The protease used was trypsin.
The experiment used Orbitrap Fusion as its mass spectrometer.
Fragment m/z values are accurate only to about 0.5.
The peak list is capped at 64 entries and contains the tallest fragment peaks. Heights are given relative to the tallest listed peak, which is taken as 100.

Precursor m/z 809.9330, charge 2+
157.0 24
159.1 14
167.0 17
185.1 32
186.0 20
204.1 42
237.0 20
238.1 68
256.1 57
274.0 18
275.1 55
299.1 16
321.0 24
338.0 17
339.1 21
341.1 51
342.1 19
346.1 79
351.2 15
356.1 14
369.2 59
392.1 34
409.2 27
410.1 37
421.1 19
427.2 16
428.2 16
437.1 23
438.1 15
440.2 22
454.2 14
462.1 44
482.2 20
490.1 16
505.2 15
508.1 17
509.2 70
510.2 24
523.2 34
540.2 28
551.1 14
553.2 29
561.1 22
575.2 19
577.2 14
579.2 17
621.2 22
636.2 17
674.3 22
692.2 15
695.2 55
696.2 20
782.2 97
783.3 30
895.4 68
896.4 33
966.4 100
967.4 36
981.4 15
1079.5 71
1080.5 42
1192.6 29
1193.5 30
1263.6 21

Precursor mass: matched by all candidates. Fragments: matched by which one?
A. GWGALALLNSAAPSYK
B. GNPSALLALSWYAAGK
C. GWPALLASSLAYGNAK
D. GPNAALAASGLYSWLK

The peptide is GNPSALLALSWYAAGK (B). For the b and y ions, the match counts are 3 for A, 14 for B, 2 for C and 1 for D.

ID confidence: near certain
Peak identities: Imm-W 159.1; y2 204.1; y3 275.1; b4-H2O 338.0; b4-NH3 339.1; y4 346.1; b4 356.1; b5-H2O 409.2; b5-NH3 410.1; b5 427.2; y5 509.2; y5 iso1 510.2; b6-NH3 523.2; b6 540.2; b7-NH3 636.2; y6 695.2; y6 iso1 696.2; y7 782.2; y7 iso1 783.3; y8 895.4; y8 iso1 896.4; y9 966.4; y9 iso1 967.4; y10 1079.5; y10 iso1 1080.5; y11 1192.6; y12 1263.6